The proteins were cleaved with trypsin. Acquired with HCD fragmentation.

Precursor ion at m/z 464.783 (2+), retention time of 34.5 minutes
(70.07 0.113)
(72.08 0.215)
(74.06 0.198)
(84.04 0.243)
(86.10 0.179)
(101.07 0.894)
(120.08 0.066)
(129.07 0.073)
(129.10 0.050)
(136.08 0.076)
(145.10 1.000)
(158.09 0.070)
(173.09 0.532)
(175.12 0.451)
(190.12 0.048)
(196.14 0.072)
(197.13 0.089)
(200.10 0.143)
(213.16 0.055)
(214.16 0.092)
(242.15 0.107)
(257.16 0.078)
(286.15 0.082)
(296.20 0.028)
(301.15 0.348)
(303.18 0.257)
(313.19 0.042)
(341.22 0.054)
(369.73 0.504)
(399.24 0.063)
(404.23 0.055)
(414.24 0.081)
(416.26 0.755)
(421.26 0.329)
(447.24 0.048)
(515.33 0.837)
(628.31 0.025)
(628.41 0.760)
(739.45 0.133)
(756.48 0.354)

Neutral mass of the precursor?
The m/z less the proton mass (1.00728), all multiplied by 2, is 927.551 Da.

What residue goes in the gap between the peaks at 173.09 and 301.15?
The difference is 128.06, which corresponds to glutamine (Q), residue mass 128.06.

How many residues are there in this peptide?
8 amino acid residues.

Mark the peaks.
175.12 (y1 +R); 303.18 (y2 +Q); 416.26 (y3 +L); 515.33 (y4 +V); 628.41 (y5 +L); 756.48 (y6 +Q); 173.09 (b2 +TA); 301.15 (b3 +Q); 414.24 (b4 +L); 158.09 (y1-NH3); 286.15 (y2-NH3); 399.24 (y3-NH3); 739.45 (y6-NH3); 74.06 (a1); 145.10 (a2); 200.10 (AQ internal); 213.16 (LV internal); 214.16 (QL-CO internal); 242.15 (QL internal); 313.19 (AQL internal); 341.22 (QLV internal); 72.08 (Imm-V); 84.04 (Imm-Q-NH3); 86.10 (Imm-L/I); 101.07 (Imm-Q)

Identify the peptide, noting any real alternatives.
TAQLVLQR, confident

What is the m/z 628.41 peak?
The ion at m/z 628.41 is y5, corresponding to the last 5 residues (LVLQR), charge 1+.

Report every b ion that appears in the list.
b2, b3 and b4.